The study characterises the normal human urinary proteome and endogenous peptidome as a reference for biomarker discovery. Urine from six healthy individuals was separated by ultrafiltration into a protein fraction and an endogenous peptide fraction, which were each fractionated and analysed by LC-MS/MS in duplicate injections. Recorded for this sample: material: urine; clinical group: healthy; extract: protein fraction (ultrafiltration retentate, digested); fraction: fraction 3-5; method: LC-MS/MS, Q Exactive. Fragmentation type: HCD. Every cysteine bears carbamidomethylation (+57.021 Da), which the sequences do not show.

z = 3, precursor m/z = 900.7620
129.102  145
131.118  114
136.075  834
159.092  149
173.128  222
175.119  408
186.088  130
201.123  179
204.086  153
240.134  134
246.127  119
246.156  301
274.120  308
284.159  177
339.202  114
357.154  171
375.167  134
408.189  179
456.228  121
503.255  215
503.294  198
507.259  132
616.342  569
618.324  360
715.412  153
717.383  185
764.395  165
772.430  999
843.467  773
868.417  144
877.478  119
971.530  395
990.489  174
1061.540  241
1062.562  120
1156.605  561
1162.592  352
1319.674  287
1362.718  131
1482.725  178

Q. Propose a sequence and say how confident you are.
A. ICTVTGWGNTQYYGQQAGVLQEAR, 90%

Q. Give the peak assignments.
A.
136.08: immonium Y
159.09: immonium W
173.13: int(TV-CO)
175.12: y(1)
186.09: int(GQ)
201.12: int(TV)
246.13: a(2)
246.16: y(2)
274.12: b(2)
357.15: b(3)-H2O
375.17: b(3)
456.23: b(4)-H2O
503.26: y(4)
616.34: y(5)
715.41: y(6)
772.43: y(7)
843.47: y(8)
971.53: y(9)
1156.61: y(11)
1319.67: y(12)
1482.73: y(13)

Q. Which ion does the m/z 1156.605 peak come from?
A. The peak at m/z 1156.605 is the ion y(11), which here means the last 11 residues (GQQAGVLQEAR), charge 1+.

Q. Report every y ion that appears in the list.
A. y1, y2, y4, y5, y6, y7, y8, y9, y11, y12 and y13.

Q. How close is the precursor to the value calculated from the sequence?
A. Referenced to the computed m/z of 900.7660, the error is -4.5 ppm.